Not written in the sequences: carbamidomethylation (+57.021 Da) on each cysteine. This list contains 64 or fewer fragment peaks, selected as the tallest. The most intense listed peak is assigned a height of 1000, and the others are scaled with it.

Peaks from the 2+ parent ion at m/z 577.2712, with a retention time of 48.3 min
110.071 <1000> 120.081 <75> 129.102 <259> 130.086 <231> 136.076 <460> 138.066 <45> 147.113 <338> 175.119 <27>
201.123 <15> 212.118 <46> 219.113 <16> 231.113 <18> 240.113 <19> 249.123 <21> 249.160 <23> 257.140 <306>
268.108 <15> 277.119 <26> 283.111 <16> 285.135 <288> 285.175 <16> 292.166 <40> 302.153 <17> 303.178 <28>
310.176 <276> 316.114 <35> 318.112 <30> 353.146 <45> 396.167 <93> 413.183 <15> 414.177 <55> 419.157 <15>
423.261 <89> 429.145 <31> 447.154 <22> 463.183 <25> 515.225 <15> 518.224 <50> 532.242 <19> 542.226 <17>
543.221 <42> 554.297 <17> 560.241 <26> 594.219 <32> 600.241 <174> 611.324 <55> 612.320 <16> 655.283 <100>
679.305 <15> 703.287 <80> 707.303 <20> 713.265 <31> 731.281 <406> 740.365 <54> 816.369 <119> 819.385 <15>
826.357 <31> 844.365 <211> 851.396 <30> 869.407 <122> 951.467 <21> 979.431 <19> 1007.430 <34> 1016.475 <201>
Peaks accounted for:
- 147.113: y(1) +K
- 310.176: y(2) +Y
- 423.261: y(3) +L
- 554.297: y(4) +M
- 611.324: y(5) +G
- 740.365: y(6) +E
- 869.407: y(7) +E
- 1016.475: y(8) +F
- 285.135: b(2) +HF
- 414.177: b(3) +E
- 543.221: b(4) +E
- 600.241: b(5) +G
- 731.281: b(6) +M
- 844.365: b(7) +L
- 1007.430: b(8) +Y
- 129.102: y(1)-H2O
- 130.086: y(1)-NH3
- 292.166: y(2)-H2O
- 851.396: y(7)-H2O
- 396.167: b(3)-H2O
- 713.265: b(6)-H2O
- 826.357: b(7)-H2O
- 257.140: a(2)
- 515.225: a(4)
- 703.287: a(6)
- 816.369: a(7)
- 979.431: a(8)
- 249.123: FE-CO internal
- 277.119: FE internal
- 302.153: GML internal
- 316.114: EEG internal
- 318.112: EGM internal
- 447.154: EEGM internal
- 463.183: FEEG internal
- 110.071: immonium H
- 120.081: immonium F
- 136.076: immonium Y
Proposed peptides:
  HFEEGMLYK 99%
Modified residues: none; Calculated mass: 1152.5274 Da; Share of listed intensity explained: 88%; Bond coverage: 8 of 8; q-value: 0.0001; From protein: Glutamyl-tRNA(Gln) amidotransferase subunit A (gatA, A0A857DIK4); Protein positions: 456-464

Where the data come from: The analysed material came from Dehalobacter restrictus. Protease: trypsin. Fragmentation: HCD; instrument: Orbitrap Exploris 480.